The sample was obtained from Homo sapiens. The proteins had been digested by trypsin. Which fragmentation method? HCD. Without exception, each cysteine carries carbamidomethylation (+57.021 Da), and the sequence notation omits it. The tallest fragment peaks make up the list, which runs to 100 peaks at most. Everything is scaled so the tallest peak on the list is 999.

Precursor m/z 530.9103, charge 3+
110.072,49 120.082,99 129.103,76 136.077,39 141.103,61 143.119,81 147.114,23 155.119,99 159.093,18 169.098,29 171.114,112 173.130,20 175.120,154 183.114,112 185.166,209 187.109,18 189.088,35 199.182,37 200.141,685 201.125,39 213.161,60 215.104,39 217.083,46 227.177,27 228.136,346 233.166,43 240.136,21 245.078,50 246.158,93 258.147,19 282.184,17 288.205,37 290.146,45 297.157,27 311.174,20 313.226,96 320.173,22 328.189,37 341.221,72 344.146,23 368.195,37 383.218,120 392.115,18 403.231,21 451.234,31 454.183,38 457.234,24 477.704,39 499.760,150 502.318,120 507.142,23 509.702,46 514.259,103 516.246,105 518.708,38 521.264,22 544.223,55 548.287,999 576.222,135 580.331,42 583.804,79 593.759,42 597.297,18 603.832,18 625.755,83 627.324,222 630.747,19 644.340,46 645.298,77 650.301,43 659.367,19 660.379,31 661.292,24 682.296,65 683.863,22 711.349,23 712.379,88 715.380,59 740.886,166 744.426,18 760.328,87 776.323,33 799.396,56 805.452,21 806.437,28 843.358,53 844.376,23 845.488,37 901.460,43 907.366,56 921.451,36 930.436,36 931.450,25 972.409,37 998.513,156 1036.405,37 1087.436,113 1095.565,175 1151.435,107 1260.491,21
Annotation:
175.120  y1
246.158  y2
383.218  y3
514.259  y4
645.298  y5
760.328  y6
907.366  y7
454.183  y7++
1036.405  y8
518.708  y8++
1151.435  y9
576.222  y9++
625.755  y10++
682.296  y11++
228.136  b2
341.221  b3
972.409  y8-CH4SO
509.702  y8-H2O++
1087.436  y9-CH4SO
544.223  y9-CH4SO++
593.759  y10-CH4SO++
650.301  y11-CH4SO++
200.141  a2
313.226  a3
328.189  int(LVD)
344.146  int(VDE)
392.115  int(DEM[+15.9949])
457.234  int(LVDE)
507.142  int(DEM[+15.9949]D)
110.072  H immonium
Interpretation: NILVDEM[+15.9949]DMMHAR, 80%; alternatively NILVDEMDM[+15.9949]MHAR, 20%
Protein's organism: Homo sapiens